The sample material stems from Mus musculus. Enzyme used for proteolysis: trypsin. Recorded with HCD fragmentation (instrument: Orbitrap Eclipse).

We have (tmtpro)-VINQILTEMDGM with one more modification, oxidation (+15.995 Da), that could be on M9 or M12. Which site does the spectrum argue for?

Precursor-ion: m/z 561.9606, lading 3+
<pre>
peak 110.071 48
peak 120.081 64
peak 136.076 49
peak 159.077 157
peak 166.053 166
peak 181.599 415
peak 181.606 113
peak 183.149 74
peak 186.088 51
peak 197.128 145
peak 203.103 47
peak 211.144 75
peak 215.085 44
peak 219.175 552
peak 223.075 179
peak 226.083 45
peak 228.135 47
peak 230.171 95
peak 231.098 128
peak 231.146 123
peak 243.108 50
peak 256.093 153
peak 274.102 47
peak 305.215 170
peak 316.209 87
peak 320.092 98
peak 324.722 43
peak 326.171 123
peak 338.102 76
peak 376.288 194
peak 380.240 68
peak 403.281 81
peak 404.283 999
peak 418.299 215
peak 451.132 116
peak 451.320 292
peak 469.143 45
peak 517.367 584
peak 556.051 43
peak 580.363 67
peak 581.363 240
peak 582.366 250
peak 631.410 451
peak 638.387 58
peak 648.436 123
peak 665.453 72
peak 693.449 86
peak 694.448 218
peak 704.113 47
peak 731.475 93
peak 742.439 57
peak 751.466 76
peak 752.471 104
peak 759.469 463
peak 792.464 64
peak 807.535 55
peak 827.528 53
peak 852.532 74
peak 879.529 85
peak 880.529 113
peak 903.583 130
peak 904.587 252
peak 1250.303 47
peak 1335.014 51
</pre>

The position is M12, as in (tmtpro)-VINQILTEMDGM(ox). Localization to M12 is in line with y1 at 166.053, y2 at 223.075 and y3 at 338.102; localization to M9 is not.

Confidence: secure, 99%
Ions assigned: 159.08 [y2-CH4SO] | 166.05 [y1] | 223.08 [y2] | 274.10 [y3-CH4SO] | 305.22 [whole tag] | 320.09 [y3-H2O] | 338.10 [y3] | 376.29 [a1] | 404.28 [b1] | 451.13 [y4-H2O] | 469.14 [y4] | 517.37 [b2] | 631.41 [b3] | 731.48 [a4] | 742.44 [b4-NH3] | 759.47 [b4]